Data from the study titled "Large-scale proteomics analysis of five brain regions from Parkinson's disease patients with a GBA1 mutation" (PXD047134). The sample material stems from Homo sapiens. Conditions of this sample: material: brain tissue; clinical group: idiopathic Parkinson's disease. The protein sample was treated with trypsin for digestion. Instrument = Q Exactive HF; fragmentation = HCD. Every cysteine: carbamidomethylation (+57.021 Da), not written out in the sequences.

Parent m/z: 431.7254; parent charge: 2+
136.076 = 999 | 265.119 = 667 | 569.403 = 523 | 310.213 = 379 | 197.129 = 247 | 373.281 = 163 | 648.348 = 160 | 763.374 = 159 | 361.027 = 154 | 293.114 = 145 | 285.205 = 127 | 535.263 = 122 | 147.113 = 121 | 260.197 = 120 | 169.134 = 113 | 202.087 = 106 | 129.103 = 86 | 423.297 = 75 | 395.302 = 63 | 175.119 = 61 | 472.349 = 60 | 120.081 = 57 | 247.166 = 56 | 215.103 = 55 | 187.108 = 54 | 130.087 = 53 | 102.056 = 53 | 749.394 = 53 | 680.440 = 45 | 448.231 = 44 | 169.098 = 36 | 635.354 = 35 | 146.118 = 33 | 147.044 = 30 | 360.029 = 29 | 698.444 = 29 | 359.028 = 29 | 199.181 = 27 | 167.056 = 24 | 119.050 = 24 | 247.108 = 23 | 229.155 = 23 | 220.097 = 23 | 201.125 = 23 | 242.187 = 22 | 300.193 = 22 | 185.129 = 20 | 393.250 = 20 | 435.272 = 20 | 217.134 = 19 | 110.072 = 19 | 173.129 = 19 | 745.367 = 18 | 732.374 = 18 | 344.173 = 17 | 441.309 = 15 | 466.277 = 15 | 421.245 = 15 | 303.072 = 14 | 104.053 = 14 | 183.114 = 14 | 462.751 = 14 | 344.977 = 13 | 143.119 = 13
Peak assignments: 175.119 y1; 187.108 a2; 215.103 b2; 300.193 a3; 344.173 y2-NH3; 448.231 y3; 535.263 y4; 648.348 y5; 745.367 y6-H2O; 763.374 y6
Plausible peptides:
- VDLSSWR	probable
Theoretical neutral mass: 861.4345 Da
Mass error: +2.1 ppm
Taxon: Homo sapiens
Precursor neutral mass: 861.436 Da
Residues whose order the peaks leave open: S5-W6
Likely co-fragmented peptide: YEPVLLK, charge 2, m/z 431.26; its peaks: 147.113 y1; 260.197 y2; 293.114 b2; 373.281 y3; 472.349 y4; 569.403 y5; 698.444 y6